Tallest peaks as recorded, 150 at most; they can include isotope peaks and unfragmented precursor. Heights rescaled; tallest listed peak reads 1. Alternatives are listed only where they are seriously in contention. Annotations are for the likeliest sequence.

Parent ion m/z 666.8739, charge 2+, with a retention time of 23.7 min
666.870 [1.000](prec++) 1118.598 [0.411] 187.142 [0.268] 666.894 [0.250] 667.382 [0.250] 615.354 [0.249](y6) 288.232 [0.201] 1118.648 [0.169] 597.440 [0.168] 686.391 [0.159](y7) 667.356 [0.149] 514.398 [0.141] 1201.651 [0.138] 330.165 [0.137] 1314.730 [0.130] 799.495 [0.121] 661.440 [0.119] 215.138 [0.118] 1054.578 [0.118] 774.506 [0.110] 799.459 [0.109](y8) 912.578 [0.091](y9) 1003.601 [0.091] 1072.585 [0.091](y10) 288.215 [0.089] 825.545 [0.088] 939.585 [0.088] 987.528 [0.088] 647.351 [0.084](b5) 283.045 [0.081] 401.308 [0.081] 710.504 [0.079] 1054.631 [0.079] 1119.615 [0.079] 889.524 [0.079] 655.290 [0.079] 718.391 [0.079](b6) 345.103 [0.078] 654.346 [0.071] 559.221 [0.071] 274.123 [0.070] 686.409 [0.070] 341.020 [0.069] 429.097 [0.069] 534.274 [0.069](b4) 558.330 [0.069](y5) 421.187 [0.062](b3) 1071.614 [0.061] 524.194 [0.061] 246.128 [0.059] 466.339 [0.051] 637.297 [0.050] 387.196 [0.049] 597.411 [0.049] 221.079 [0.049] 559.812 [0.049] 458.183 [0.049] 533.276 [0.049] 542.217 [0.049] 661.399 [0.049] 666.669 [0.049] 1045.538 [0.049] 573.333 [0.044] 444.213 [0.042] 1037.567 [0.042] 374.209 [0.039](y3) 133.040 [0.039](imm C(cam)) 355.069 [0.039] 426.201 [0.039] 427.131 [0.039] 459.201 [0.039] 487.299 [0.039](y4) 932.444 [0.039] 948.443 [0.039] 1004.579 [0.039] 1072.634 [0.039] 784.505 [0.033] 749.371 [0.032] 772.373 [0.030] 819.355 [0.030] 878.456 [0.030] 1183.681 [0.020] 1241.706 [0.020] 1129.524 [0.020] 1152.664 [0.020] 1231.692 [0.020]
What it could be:
#1 FLC[Carbamidomethyl]LLAGAIQAR, 0.99
Mods: carbamidomethylation on C3 | Formula: C60H101N17O15S | Theoretical neutral mass: 1331.7384 Da | Precursor error: -3.8 ppm | Explained intensity: 27% | Backbone bonds with an ion: 8 of 11

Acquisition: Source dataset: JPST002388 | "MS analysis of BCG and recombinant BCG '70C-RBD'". Conditions of this sample: organism: Mycobacterium bovis BCG; medium: Sauton medium; extract: SDS-PAGE gel band, in-gel trypsin digest. Digestion protease: trypsin. Data acquired on TripleTOF 5600.